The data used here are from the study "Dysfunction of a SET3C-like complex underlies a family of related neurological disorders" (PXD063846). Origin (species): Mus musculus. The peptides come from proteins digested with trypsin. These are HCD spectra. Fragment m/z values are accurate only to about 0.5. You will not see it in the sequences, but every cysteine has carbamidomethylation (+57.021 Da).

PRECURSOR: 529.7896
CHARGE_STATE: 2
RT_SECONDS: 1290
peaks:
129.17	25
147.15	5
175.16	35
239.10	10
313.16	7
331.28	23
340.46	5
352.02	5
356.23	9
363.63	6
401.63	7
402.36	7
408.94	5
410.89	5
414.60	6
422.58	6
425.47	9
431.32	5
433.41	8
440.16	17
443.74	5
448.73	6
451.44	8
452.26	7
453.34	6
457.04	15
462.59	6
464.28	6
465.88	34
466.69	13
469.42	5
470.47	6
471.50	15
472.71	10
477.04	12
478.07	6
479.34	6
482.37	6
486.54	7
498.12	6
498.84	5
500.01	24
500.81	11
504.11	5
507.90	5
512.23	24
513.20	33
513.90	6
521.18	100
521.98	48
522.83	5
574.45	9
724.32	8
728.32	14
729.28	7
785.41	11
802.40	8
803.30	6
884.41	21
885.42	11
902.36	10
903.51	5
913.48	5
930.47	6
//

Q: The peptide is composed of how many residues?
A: The peptide is 8 residues long.

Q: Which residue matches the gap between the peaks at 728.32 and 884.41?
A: The difference is 156.09, which corresponds to arginine (R), residue mass 156.10.

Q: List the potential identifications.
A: KQVENERR
Estimated probability: 0.99
Alternative assignments: none in contention

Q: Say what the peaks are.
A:
175.16 y1+
331.28 y2+
574.45 y4+
802.40 y6+
930.47 y7+
465.88 y7++
356.23 b3+
728.32 b6+
884.41 b7+
313.16 y2-H2O+
785.41 y6-NH3+
913.48 y7-NH3+
239.10 b2-H2O+
521.18 prec-H2O++
729.28 b6+ 13C
885.42 b7+ 13C

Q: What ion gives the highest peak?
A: Peak m/z 521.18 -> prec-H2O++: the whole peptide after loss of water.